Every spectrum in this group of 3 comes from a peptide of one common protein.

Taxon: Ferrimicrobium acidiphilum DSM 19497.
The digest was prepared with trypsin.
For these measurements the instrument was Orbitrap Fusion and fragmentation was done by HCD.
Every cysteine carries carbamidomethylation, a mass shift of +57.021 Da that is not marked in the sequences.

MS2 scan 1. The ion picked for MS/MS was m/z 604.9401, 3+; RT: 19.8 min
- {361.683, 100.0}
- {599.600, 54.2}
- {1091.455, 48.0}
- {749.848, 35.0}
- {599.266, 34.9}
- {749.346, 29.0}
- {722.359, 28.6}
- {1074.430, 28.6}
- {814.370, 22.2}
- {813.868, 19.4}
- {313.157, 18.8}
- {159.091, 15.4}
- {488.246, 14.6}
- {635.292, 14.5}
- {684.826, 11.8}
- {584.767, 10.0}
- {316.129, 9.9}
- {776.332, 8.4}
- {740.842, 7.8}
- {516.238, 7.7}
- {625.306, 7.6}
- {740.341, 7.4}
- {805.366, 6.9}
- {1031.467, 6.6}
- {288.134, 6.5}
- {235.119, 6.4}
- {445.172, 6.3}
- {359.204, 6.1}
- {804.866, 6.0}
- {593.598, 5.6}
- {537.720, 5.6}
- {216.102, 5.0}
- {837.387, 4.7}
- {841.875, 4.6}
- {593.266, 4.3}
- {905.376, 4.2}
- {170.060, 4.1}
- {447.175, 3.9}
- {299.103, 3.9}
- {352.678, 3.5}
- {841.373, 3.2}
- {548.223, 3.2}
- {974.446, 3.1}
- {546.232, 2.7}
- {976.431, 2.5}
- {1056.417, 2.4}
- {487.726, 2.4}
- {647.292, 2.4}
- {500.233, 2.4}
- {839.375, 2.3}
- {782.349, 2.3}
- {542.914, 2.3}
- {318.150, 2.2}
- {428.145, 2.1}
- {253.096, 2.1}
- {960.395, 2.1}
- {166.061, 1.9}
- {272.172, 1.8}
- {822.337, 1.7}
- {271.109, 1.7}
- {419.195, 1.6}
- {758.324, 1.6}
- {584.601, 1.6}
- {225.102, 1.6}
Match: WQ[Deamidated]EVTHGHDPHESPR, very high
Matched peaks:
  159.091 W immonium
  235.119 PH internal
  253.096 HD internal
  272.172 y2
  288.134 a2
  299.103 b2-NH3
  313.157 y5^2+
  316.129 b2
  352.678 y6-H2O^2+
  359.204 y3
  361.683 y6^2+
  419.195 y7^2+
  428.145 b3-NH3
  445.172 b3
  447.175 HGHD internal
  487.726 y8^2+
  488.246 y4
  516.238 y9^2+
  537.720 b9-NH3^2+
  542.914 y14^3+
  546.232 b9^2+
  584.767 y10^2+
  599.266 precursor-NH3^3+
  599.600 precursor-NH3^3+ 13C
  625.306 y5
  635.292 y11^2+
  684.826 y12^2+
  722.359 y6
  740.341 y13-H2O^2+
  740.842 y13-H2O^2+ 13C
  749.346 y13^2+
  749.848 y13^2+ 13C
  782.349 b6
  804.866 y14-H2O^2+
  805.366 y14-H2O^2+ 13C
  813.868 y14^2+
  814.370 y14^2+ 13C
  822.337 b7-NH3
  837.387 y7
  839.375 b7
  974.446 y8
  976.431 b8
  1031.467 y9
  1074.430 b9-NH3
  1091.455 b9

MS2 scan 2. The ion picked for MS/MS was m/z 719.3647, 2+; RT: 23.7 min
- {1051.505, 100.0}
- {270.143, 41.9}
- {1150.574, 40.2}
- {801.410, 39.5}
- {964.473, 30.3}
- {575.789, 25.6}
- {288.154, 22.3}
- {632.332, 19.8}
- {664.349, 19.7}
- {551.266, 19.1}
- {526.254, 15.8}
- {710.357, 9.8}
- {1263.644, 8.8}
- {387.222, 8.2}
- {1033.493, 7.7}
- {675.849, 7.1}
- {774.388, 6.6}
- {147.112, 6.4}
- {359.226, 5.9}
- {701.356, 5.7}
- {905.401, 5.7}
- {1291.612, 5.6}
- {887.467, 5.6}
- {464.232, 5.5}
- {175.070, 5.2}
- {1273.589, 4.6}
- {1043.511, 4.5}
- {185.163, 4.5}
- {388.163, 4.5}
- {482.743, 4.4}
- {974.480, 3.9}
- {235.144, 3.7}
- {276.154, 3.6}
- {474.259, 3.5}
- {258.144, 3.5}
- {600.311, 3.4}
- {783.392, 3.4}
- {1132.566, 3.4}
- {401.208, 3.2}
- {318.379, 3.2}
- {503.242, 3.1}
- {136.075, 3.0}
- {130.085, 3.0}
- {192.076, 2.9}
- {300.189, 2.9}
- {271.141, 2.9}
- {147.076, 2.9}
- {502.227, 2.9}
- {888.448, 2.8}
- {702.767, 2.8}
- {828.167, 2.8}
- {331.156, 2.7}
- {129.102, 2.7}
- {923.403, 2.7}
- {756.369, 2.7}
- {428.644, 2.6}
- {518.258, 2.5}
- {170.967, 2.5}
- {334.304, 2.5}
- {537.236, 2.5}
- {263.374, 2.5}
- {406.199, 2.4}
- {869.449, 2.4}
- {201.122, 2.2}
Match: SSLVSYHLSSTEK, very high
Matched peaks:
  129.102 y1-H2O
  130.085 y1-NH3
  136.075 Y immonium
  147.076 a2
  147.112 y1
  175.070 b2
  201.122 SL internal
  258.144 y2-H2O
  270.143 b3-H2O
  276.154 y2
  288.154 b3
  300.189 SLV internal
  359.226 a4
  387.222 b4
  388.163 SYH internal
  401.208 y7^2+
  464.232 y4
  474.259 b5
  482.743 y8^2+
  526.254 y9^2+
  551.266 y5
  575.789 y10^2+
  632.332 y11^2+
  664.349 y6
  675.849 y12^2+
  710.357 precursor-H2O^2+
  756.369 b7-H2O
  783.392 y7-H2O
  801.410 y7
  869.449 b8-H2O
  887.467 b8
  964.473 y8
  1033.493 y9-H2O
  1043.511 b10-H2O
  1051.505 y9
  1132.566 y10-H2O
  1150.574 y10
  1263.644 y11
  1273.589 b12-H2O
  1291.612 b12

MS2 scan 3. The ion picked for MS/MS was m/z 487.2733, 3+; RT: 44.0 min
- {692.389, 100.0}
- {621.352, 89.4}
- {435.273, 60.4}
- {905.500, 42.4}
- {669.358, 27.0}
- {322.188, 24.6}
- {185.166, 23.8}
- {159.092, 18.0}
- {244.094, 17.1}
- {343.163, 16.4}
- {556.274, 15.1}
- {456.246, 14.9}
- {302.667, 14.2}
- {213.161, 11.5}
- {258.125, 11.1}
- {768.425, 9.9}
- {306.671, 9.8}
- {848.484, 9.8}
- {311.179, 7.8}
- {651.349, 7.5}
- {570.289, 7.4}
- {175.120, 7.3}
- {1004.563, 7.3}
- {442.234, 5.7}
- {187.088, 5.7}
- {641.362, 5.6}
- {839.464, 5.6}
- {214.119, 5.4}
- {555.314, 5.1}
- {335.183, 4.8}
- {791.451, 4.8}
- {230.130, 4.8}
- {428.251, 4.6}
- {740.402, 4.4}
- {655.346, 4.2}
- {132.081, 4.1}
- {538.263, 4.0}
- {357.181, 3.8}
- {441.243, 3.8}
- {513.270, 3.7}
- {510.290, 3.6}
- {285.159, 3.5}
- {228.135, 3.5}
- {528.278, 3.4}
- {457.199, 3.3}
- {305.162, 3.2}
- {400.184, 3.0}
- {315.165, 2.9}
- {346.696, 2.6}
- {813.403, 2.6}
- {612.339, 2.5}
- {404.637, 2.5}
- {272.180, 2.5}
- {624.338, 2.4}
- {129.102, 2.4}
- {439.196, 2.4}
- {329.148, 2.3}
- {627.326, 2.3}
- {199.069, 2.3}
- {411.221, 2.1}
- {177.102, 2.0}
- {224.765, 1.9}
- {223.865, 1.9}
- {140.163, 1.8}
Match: VIDGAVGGVAWLFR, very high
Matched peaks:
  159.092 W immonium
  175.120 y1
  185.166 a2
  213.161 b2
  214.119 VGG internal
  228.135 GAV internal
  230.130 AW-CO internal
  244.094 DGA internal
  258.125 AW internal
  285.159 GAVG internal
  302.667 y4-NH3^2+
  305.162 y2-NH3
  311.179 y4^2+
  322.188 y2
  343.163 DGAV internal
  346.696 y5^2+
  357.181 IDGA internal
  428.251 a5
  435.273 y3
  456.246 b5
  555.314 b6
  612.339 b7
  621.352 y4
  624.338 y12^2+
  641.362 a8
  651.349 b8-H2O
  669.358 b8
  692.389 y5
  768.425 b9
  791.451 y6
  839.464 b10
  848.484 y7
  905.500 y8
  1004.563 y9

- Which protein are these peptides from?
  NADH-quinone oxidoreductase subunit L (nuoL, A0A0D8FYQ5).

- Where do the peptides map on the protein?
  WQEVTHGHDPHESPR (440-454), SSLVSYHLSSTEK (493-505), VIDGAVGGVAWLFR (574-587).

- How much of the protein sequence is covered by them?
  Residues covered: 42; residues in the protein: 625; coverage: 7%.